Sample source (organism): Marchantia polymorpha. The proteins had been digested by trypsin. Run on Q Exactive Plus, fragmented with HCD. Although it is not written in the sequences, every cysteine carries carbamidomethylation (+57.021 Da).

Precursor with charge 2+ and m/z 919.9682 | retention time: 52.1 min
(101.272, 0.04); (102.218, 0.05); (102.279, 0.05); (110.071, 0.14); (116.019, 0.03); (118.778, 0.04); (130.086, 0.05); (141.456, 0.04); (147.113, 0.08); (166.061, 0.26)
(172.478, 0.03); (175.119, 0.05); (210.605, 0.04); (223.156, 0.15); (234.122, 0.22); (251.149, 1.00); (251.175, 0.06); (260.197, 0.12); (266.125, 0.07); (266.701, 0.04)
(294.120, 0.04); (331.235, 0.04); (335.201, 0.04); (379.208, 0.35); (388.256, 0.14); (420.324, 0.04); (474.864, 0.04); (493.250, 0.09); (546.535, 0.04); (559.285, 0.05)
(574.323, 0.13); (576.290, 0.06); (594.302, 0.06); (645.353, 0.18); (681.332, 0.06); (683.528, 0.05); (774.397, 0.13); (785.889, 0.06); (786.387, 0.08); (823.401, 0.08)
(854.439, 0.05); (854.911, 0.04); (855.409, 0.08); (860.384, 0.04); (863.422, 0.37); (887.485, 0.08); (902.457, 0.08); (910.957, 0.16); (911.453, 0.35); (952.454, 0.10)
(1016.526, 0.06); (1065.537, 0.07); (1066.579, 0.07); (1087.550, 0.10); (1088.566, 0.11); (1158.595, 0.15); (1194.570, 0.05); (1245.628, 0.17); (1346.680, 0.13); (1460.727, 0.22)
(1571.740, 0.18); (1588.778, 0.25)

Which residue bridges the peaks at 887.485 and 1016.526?
The match is glutamate (E): gap 129.041, residue mass 129.043.

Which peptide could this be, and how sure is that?
IHQNTSAAELEAGEGALK (99%)

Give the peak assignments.
251.149 = b2+, 863.422 = y17++, 911.453 = parent-NH3++, 379.208 = b3+, 1588.778 = y16+, 1460.727 = y15+, 1571.740 = y16-NH3+, 645.353 = y7+, 1245.628 = y13+, 910.957 = parent-H2O++, 1158.595 = y12+, 223.156 = a2+, 110.071 = immonium H, 388.256 = y4+, 574.323 = y6+, 774.397 = y8+, 1346.680 = y14+, 260.197 = y2+, 1087.550 = y11+, 952.454 = b9+, 493.250 = b4+, 823.401 = b8+, 147.113 = y1+, 887.485 = y9+, 855.409 = y17-NH3++ isotope, 786.387 = y16-NH3++, 266.125 = internal-HQ, 1065.537 = b10+, 681.332 = b6+, 594.302 = b5+, 576.290 = b5-H2O+, 1016.526 = y10+, 785.889 = y16-H2O++, 130.086 = y1-NH3+, 1194.570 = b11+, 331.235 = y3+, 854.911 = y17-NH3++

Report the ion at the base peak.
m/z 251.149 is due to b2+, that is, the first 2 residues (IH), charge 1+.

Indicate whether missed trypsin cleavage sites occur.
The peptide contains none.